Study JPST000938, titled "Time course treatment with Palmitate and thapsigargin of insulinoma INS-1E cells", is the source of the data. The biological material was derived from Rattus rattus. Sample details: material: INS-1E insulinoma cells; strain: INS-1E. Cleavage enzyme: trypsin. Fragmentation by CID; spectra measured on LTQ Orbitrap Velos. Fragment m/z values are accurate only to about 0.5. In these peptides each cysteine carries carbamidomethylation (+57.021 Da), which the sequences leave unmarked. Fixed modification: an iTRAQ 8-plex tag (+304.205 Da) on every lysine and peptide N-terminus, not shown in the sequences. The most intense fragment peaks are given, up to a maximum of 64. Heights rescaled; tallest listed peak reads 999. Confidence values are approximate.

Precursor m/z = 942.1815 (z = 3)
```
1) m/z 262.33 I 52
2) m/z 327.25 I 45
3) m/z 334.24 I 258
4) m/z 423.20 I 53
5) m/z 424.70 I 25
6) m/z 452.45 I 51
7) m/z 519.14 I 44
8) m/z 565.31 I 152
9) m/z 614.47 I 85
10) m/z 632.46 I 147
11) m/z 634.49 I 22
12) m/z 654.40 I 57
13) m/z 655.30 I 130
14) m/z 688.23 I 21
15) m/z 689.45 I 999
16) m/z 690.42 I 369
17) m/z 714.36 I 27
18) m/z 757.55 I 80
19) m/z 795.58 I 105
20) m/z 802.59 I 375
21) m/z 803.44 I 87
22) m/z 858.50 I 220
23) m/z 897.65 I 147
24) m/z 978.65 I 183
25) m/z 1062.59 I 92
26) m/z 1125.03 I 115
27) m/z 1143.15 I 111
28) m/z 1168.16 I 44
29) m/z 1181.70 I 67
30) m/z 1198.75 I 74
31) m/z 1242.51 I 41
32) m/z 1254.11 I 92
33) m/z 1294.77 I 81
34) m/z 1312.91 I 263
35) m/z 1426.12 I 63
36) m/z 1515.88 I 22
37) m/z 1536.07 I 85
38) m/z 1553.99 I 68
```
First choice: FLGGTTDTTILEADAVLLGLQESR
Probability: 0.90
Formula: C117[13C]7H206N31[15N]O42
Precursor error: +1.9 ppm
Explained intensity: 58%
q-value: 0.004
Order not fixed by the main ion series: L2-T9, L11-E12, A13-L17, L20-E22, S23-R24
Peak assignments: y2 at 262.33, y5 at 632.46, y6 at 689.45, y7 at 802.59, y14++ at 757.55, b1 at 452.45, b9 at 1198.75, b12 at 1553.99, y5-H2O at 614.47, y8-H2O at 897.65, b7-H2O at 978.65, b9-NH3 at 1181.70, b10-NH3 at 1294.77, y6 13C at 690.42, y7 13C at 803.44